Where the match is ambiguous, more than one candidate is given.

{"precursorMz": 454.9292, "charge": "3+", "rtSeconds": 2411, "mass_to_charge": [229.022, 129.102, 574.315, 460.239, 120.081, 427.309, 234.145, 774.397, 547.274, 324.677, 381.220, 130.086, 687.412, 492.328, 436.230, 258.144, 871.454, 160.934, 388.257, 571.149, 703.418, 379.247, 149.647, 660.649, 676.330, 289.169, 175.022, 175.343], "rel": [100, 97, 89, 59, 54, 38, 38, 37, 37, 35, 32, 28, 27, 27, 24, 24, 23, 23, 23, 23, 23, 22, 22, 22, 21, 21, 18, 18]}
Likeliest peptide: KIHIPGGLSPESK
P(correct): 0.99
Modified residues: none; Formula: C61H103N17O18; Theoretical neutral mass: 1361.7667 Da; Backbone bonds with an ion: 7 of 12; Protein: Selenocysteine-specific elongation factor (EEFSEC, P57772); Position in protein: 529-541; Measured neutral mass: 1361.766 Da
Assignments:
y1-H2O 129.102
y4 460.239
y2 234.145
y8 774.397
y5 547.274
y1-NH3 130.086
b4 492.328
y9 2+ 436.230
int. GLS 258.144
y9 871.454
b7 703.418
b3 379.247

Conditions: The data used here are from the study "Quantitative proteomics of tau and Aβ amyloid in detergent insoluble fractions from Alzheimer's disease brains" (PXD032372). The sample was taken from Homo sapiens. Sample conditions: material: frontal cortex; clinical group: Alzheimer's disease. Digestion was done with Lys-N. Instrument: Orbitrap Eclipse (fragmentation by HCD).